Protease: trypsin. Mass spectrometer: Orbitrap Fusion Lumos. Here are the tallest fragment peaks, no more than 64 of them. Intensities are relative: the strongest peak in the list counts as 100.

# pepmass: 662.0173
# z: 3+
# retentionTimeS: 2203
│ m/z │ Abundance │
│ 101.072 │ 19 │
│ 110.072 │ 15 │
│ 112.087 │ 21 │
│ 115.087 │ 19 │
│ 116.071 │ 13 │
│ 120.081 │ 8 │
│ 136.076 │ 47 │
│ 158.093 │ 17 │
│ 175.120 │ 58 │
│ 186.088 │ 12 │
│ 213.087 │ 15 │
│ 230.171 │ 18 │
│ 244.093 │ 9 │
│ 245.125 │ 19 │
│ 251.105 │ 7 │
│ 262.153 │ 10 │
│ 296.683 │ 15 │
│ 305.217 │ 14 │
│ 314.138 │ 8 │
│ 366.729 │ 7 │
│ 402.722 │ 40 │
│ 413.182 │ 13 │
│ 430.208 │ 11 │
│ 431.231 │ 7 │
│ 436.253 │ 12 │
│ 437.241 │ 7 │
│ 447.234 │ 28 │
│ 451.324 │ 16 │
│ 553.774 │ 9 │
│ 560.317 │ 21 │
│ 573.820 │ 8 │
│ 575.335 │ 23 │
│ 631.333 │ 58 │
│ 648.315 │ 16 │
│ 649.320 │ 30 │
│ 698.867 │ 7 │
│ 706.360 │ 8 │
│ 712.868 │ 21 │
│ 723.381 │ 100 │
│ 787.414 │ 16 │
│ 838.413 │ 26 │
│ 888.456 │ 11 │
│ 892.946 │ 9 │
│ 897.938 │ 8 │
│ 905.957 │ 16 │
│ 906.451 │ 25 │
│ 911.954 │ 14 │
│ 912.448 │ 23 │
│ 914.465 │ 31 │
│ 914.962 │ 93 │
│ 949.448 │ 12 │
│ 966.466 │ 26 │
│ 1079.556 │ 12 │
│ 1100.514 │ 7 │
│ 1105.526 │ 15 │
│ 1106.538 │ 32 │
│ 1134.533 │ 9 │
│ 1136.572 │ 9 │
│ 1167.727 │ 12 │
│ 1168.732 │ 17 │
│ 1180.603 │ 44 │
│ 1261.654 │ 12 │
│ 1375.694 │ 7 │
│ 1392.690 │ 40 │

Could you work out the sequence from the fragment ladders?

For precursor m/z 662.0173 and charge 3+: neutral mass 1983.030 Da.

y ladder (C-terminus first), start = water + proton (19.018):
y1 175.120: +156.102 = R
y2 262.153: +87.033 = S
y4 447.234: +185.081 = a gap that could be A + N, or G + Q
y5 560.317: +113.083 = L/I
y6 723.381: +163.064 = Y
y7 838.413: +115.032 = D
y8 966.466: +128.053 = Q
y9 1079.556: +113.090 = L/I
y10 1180.603: +101.047 = T
y12 1392.690: +212.087 = a gap that could be D + P
Difference between MH+ and the last y ion: 591.35 = a gap that could be M + R, or T + W, after taking off the terminal +304.21

b series, N-terminal end first, starting from the mass of a proton (1.007):
b1 436.253: +435.246 = M with the terminal +304.21
b ion 1261.654: +825.401 = a gap, left open

Between the cleavages of b 436.253 and y 1392.690, by the precursor mass: 156.10 = R

Combined: [TMTpro]-MR(212.087 Da)TLQDYL(185.081 Da)SR. These steps give only the mass of each gap. Leu and Ile weigh the same, so both are written L.

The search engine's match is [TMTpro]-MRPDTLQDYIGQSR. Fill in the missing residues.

212.087: PD, 212.080 by calculation
185.081: GQ, 185.080 by calculation
The whole peptide comes to 1983.017 Da, against 1983.030 measured.

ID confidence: 99%
Fragment annotation:
y1 175.12
y2 262.15
y4 447.23
y5 560.32
y6 723.38
y7 838.41
y8 966.47
y9 1079.56
y10 1180.60
y11++ 648.32
y12 1392.69
b1 436.25
b2++ 296.68
b4++ 402.72
b7++ 573.82
b8 1261.65
b8++ 631.33
b9++ 712.87
y1-NH3 158.09
y2-NH3 245.13
y4-NH3 430.21
y6-NH3 706.36
y8-NH3 949.45
b2-NH3 575.34
b4-NH3 787.41
b5-NH3 888.46
int GQ 186.09
int PD 213.09
int QD 244.09
int PDT 314.14
imm. Q 101.07
imm. R-NH3 112.09
imm. Y 136.08
cleaved tag 305.22